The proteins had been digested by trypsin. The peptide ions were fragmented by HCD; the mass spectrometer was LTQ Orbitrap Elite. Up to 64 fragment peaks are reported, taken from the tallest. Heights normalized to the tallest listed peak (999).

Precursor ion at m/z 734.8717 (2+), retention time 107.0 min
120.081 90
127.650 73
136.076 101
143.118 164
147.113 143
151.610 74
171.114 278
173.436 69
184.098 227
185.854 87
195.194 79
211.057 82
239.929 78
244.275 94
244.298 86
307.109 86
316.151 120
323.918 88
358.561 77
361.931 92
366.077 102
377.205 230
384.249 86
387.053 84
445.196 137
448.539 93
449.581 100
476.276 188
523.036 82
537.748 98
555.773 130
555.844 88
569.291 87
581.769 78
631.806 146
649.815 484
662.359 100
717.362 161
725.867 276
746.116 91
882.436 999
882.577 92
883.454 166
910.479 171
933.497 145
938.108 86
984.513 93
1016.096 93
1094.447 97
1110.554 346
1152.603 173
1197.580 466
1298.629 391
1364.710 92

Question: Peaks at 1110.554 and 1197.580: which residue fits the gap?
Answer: The residue mass of serine (S) is 87.032, which matches the gap of 87.026.

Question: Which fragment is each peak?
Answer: 147.113 [y1], 377.205 [y3], 476.276 [y4], 662.359 [y5], 882.436 [y7], 1110.554 [y8], 555.773 [y8^2+], 1197.580 [y9], 1298.629 [y10], 649.815 [y10^2+], 171.114 [b2], 569.291 [b5-H2O], 143.118 [a2], 725.867 [parent-H2O^2+], 316.151 [int. SK[Succinyl]], 136.076 [imm Y]

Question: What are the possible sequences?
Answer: GLTSK[Succinyl]GYWVTEK
Estimated probability: 0.99
Close rivals: none close

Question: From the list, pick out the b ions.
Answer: b2.

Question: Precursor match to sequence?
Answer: The error is +2.9 ppm, given a calculated m/z of 734.8696.